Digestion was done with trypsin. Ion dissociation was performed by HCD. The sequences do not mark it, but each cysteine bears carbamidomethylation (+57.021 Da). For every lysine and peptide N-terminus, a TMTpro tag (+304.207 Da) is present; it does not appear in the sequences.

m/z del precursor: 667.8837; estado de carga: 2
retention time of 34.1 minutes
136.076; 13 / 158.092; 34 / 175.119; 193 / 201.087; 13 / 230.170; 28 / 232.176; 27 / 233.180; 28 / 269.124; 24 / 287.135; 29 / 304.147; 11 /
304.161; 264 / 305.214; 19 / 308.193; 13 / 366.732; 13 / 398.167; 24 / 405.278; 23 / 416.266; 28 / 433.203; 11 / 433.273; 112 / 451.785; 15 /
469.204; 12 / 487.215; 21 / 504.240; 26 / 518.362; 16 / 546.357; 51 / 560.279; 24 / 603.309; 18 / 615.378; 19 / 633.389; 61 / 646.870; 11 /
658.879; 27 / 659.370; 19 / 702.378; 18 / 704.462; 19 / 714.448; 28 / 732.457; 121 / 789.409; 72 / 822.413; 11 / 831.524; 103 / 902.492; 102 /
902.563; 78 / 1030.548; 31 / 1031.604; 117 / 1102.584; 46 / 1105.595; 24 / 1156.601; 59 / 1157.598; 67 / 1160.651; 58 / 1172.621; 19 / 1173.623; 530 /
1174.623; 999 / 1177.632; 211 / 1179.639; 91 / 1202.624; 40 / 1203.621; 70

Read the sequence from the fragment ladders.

Precursor (2+) at m/z 667.8837: neutral mass 1333.753 Da.

y ladder as read from the C-terminus, with water plus a proton (19.018) as the base:
y1 175.119: +156.101 = R
y2 304.161: +129.042 = E
y3 433.203: +129.042 = E
y4 504.240: +71.037 = A
y5 603.309: +99.069 = V
y6 702.378: +99.069 = V
y7 789.409: +87.031 = S
y8 902.492: +113.083 = L/I
Last y -> MH+ (whole peptide): 432.27 = Q with the terminal +304.21

b series, read from the N-terminus, starting from a proton (1.007):
b1 433.273: +432.266 = Q with the terminal +304.21
b2 546.357: +113.084 = L/I
b3 633.389: +87.032 = S
b4 732.457: +99.068 = V
b5 831.524: +99.067 = V
b6 902.563: +71.039 = A
b7 1031.604: +129.041 = E
b8 1160.651: +129.047 = E
The whole peptide (MH+ - H2O) lies 156.10 above the last b ion, matching R

The peptide assignment is QISVVAEER, for which the calculated mass is 1333.753 Da. The steps do not tell L from I, so the letters chosen there are not shown by the ladders.

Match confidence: firm, 99%
Ion assignments: 158.092 (y1-NH3); 175.119 (y1); 287.135 (y2-NH3); 304.161 (y2); 305.214 (whole tag); 405.278 (a1); 433.203 (y3); 433.273 (b1); 487.215 (y4-NH3); 504.240 (y4); 518.362 (a2); 546.357 (b2); 603.309 (y5); 615.378 (b3-H2O); 633.389 (b3); 658.879 (precursor-H2O(2+)); 659.370 (precursor-NH3(2+)); 702.378 (y6); 704.462 (a4); 714.448 (b4-H2O); 732.457 (b4); 789.409 (y7); 831.524 (b5); 902.492 (y8); 902.563 (b6); 1031.604 (b7); 1160.651 (b8)